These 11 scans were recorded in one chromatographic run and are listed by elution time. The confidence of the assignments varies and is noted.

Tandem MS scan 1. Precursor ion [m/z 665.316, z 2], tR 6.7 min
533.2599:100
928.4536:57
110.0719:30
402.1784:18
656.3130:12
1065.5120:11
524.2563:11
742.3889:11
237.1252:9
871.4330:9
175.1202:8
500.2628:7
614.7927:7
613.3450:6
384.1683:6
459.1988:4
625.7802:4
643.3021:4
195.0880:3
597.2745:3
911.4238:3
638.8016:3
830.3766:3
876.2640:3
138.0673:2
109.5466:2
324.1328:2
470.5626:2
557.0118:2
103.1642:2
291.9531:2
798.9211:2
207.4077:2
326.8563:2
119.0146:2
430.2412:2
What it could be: unidentified

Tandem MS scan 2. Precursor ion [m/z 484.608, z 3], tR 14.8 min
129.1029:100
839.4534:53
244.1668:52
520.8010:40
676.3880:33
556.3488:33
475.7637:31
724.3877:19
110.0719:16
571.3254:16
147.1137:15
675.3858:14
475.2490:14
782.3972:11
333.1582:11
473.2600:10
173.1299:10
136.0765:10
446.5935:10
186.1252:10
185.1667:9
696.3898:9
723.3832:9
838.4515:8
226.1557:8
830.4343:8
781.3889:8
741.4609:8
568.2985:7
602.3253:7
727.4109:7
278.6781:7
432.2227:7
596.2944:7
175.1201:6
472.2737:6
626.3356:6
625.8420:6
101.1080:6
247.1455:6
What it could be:
* NPVTPW[+15.9949]GKPALGAK (40%)
Annotated peaks: 101.1080 imm K, 129.1029 y1-H2O, 147.1137 y1, 278.6781 y6^2, 446.5935 y13^3, 472.2737 y9^2, 520.8010 y10^2, 556.3488 y6, 571.3254 y11^2, 741.4609 y8

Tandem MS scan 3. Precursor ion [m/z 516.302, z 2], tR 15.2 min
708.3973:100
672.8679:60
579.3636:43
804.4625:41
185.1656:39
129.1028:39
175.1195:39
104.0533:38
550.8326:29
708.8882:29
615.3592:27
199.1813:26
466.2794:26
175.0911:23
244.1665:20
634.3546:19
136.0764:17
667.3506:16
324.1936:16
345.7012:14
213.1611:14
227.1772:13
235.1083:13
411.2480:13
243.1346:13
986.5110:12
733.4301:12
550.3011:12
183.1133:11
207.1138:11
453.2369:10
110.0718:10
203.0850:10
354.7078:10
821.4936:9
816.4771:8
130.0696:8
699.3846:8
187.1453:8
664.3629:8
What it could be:
* [-18.0106]-EVIELYKR (70%)
Annotated peaks: 136.0764 imm Y, 175.1195 y1, 183.1133 a2, 324.1936 b3, 345.7012 y5-H2O^2, 354.7078 y5^2, 411.2480 y6^2, 453.2369 b4, 466.2794 y3, 579.3636 y4, 804.4625 y6-NH3, 821.4936 y6

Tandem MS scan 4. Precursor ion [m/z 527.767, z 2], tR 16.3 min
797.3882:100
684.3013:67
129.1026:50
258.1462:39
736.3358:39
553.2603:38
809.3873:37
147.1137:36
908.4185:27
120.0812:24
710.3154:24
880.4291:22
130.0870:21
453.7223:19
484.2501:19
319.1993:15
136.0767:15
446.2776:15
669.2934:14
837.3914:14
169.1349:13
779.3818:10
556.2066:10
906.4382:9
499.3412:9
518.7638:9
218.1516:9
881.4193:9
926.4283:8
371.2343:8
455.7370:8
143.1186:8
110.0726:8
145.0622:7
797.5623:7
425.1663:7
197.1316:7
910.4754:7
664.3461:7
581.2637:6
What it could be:
* SGIIMPDTAK with a sodium ion in place of a proton (+21.982 Da) (unlocalised) (90%)
Annotated peaks: 129.1026 y1-H2O, 130.0870 y1-NH3, 145.0622 b2, 147.1137 y1, 218.1516 y2, 258.1462 b3, 319.1993 y3, 371.2343 b4, 455.7370 y8^2, 484.2501 y9^2, 518.7638 precursor-H2O^2, 553.2603 y5, 684.3013 y6, 736.3358 b7, 779.3818 y7-H2O, 797.3882 y7, 809.3873 a8, 837.3914 b8, 880.4291 a9, 908.4185 b9, 910.4754 y8

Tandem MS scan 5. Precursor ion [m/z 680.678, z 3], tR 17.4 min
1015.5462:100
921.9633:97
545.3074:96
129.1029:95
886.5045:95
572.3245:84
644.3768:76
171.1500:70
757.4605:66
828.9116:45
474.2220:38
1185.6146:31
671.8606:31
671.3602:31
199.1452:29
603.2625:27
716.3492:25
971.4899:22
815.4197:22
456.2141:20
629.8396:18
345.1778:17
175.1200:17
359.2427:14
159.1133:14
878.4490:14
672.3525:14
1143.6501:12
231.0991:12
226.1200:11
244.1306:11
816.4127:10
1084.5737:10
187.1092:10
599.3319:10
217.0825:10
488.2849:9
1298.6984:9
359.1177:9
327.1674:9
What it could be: unknown

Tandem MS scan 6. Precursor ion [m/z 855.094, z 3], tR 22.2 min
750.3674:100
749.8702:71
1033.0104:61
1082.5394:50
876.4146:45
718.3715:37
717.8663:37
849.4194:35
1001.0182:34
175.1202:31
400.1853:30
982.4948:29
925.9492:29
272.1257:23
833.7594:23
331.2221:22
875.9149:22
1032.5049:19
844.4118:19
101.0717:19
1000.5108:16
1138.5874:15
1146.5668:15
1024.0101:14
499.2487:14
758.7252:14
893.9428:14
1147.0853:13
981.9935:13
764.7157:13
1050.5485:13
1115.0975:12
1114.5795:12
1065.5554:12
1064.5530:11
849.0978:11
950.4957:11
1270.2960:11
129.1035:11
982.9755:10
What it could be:
* DGVQVTLVHDPEN[+0.9840]PHFM[+15.9949]ALDRR (45%)
* DGVQVTLVHDPEN[+0.9840]PH[+15.9949]FMALDRR (5%)
The fragments leave the site open.
Annotated peaks for the first candidate: 101.0717 imm Q, 175.1202 y1, 272.1257 b3, 331.2221 y2, 400.1853 b4, 499.2487 b5, 750.3674 y12^2, 764.7157 y19^3, 833.7594 precursor-CH4SO^3, 844.4118 y14-CH4SO^2, 849.0978 precursor-H2O^3, 849.4194 precursor-NH3^3, 876.4146 y14^2, 893.9428 b16^2, 925.9492 y15^2, 982.4948 y16^2, 1024.0101 y17-H2O^2, 1033.0104 y17^2, 1050.5485 y18-CH4SO^2, 1064.5530 b10, 1065.5554 b10 13C, 1082.5394 y18^2, 1114.5795 y19-CH4SO^2, 1146.5668 y19^2

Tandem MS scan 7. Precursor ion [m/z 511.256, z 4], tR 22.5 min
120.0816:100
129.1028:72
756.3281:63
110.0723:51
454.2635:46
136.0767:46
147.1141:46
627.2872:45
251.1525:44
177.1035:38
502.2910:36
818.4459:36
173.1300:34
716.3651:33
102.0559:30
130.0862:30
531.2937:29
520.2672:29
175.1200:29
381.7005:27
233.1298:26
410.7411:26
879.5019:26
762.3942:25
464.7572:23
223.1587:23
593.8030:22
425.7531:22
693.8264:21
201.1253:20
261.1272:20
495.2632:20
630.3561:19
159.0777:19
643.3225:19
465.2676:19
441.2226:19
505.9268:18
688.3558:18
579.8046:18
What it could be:
* HLSANKPYQFVEGEYMK selected as M+1 (90%)
Modifications: none
Monoisotopic mass: 2039.9775 Da
Matched intensity: 55%
Bonds covered: 7 of 16
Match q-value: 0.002
Order not fixed by the main ion series: H1-L2, S3-Q9, G13-E14, Y15-M16
Annotated peaks: 102.0559 imm E, 110.0723 imm H, 120.0816 imm F, 129.1028 y1-H2O, 130.0862 y1-NH3, 136.0767 imm Y, 147.1141 y1, 159.0777 int. SA, 173.1300 int. LS-CO, 201.1253 int. LS, 223.1587 a2, 251.1525 b2, 261.1272 y2-NH3, 441.2226 y3, 520.2672 b9^2, 593.8030 b10^2, 627.2872 y5, 756.3281 y6

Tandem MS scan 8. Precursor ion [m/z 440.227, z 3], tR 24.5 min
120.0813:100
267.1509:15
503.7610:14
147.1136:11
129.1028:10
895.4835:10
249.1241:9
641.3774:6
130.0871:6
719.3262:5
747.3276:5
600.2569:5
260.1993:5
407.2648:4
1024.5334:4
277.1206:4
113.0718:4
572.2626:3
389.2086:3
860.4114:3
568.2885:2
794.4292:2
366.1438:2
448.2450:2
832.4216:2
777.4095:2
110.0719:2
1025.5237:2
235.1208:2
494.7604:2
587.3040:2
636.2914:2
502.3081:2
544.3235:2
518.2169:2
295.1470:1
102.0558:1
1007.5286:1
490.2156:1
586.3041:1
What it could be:
* FFETH[+15.9949]PHFLK (75%)
Annotated peaks: 102.0558 imm E, 110.0719 imm H, 120.0813 imm F, 129.1028 y1-H2O, 130.0871 y1-NH3, 147.1136 y1, 235.1208 int. PH, 249.1241 int. FE-CO, 260.1993 y2, 267.1509 a2, 277.1206 int. FE, 295.1470 b2, 389.2086 y6-NH3^2, 407.2648 y3, 448.2450 y7^2, 503.7610 y8-H2O^2, 544.3235 y4, 586.3041 y9^2, 641.3774 y5, 777.4095 y6-NH3, 794.4292 y6, 895.4835 y7, 1024.5334 y8

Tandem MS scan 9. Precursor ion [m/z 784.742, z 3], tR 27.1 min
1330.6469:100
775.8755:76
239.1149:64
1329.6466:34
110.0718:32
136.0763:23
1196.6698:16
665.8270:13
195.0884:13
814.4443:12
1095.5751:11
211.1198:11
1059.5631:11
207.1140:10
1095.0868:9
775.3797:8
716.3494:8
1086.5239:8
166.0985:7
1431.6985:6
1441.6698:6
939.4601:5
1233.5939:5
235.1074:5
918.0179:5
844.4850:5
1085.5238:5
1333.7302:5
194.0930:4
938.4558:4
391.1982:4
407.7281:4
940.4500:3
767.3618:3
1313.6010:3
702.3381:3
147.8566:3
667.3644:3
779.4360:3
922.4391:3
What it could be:
* YAN[-17.0265]GEFIQIHPTAIPGEDKLR (40%)
Annotated peaks: 110.0718 imm H, 136.0763 imm Y, 207.1140 a2, 235.1074 b2, 407.7281 y7^2, 667.3644 y12^2, 779.4360 y14-NH3^2, 814.4443 y7, 844.4850 y15^2, 918.0179 y16^2, 1059.5631 y19^2, 1095.0868 y20^2, 1196.6698 y11, 1333.7302 y12

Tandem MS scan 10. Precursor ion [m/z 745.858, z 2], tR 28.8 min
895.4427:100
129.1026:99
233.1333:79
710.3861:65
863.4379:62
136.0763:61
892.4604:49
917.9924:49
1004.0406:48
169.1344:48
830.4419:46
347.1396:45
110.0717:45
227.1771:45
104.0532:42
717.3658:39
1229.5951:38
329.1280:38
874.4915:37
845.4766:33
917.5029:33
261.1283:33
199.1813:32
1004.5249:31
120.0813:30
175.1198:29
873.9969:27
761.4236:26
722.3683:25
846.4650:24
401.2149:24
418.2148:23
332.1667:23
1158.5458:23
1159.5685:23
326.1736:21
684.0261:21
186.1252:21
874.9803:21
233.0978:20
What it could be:
* M[+15.9949]IAGDFEPGFYVK selected as M+1 (50%)
Annotated peaks: 104.0532 imm M, 120.0813 imm F, 129.1026 y1-H2O, 136.0763 imm Y, 233.1333 a2, 261.1283 b2, 332.1667 b3, 710.3861 y6, 1158.5458 y10, 1229.5951 y11

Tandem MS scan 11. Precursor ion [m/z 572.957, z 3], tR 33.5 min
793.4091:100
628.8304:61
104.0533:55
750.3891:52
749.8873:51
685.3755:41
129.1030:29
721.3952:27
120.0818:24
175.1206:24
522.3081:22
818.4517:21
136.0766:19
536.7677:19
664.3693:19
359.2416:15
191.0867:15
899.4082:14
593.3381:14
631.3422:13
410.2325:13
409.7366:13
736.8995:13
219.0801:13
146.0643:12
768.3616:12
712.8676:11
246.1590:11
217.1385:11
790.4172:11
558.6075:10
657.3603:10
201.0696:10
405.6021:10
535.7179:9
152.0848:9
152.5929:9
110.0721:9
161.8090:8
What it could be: no peptide assigned

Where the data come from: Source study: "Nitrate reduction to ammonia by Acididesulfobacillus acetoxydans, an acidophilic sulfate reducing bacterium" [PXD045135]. Taxon: Acididesulfobacillus acetoxydans. Proteins were subjected to digestion with trypsin. Fragment spectra were generated by HCD and measured on Orbitrap Exploris 480.